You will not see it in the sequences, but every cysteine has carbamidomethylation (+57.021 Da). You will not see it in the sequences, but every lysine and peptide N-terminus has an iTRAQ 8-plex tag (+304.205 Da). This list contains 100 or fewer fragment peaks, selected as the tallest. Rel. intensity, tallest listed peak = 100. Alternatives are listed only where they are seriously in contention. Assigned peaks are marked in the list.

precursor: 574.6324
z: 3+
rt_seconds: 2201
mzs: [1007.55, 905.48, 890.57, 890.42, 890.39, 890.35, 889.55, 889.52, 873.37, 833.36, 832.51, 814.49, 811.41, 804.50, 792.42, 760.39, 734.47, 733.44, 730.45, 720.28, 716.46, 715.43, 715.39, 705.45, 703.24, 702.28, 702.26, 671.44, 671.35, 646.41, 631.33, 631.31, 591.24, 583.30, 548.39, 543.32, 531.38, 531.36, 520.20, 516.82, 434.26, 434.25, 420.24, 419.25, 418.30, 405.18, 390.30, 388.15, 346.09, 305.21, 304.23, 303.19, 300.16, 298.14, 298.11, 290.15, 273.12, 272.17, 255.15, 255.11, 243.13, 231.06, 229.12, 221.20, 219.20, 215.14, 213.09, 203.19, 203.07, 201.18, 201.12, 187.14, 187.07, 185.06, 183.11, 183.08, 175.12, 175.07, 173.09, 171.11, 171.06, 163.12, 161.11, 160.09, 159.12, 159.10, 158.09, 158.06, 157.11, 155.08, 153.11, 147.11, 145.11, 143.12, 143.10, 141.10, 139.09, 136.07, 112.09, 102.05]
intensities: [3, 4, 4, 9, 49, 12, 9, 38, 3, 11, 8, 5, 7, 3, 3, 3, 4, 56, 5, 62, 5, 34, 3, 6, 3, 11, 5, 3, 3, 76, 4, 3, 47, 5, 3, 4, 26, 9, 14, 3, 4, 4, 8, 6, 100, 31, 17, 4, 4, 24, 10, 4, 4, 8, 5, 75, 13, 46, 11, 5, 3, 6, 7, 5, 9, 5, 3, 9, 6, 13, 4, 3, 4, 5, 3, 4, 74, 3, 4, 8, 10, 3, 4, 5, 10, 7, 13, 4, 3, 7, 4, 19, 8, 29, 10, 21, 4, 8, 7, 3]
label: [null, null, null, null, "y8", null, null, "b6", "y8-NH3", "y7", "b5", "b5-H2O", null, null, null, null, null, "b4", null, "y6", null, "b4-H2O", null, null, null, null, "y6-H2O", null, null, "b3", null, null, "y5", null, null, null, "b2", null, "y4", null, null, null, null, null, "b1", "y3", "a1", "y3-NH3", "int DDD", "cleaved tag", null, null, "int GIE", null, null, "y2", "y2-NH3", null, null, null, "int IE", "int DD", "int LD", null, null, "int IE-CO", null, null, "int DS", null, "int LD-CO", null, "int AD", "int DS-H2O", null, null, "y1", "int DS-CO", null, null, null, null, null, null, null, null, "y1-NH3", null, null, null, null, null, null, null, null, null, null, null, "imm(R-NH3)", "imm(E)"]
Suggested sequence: ILDSVGIEADDDR [0.99]
PTMs: only the fixed ones
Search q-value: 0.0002
Source protein: Large ribosomal subunit protein P2 (Rplp2, P99027)
Species: Mus musculus
Residues the ladder does not order: none

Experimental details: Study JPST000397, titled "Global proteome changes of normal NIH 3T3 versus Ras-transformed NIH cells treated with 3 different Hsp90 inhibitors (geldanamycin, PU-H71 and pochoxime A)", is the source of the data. Species of origin: Mus musculus. Experimental condition: material: cultured fibroblast cells; time: 24 h treatment; medium: DMEM with 10% fetal bovine serum; mixed in run: normal NIH-3T3 and Ras-transformed NIH-3T3 cells treated with vehicle (DMSO), geldanamycin, PU-H71 or pochoxime A. Enzyme: trypsin. Measured on TripleTOF 5600.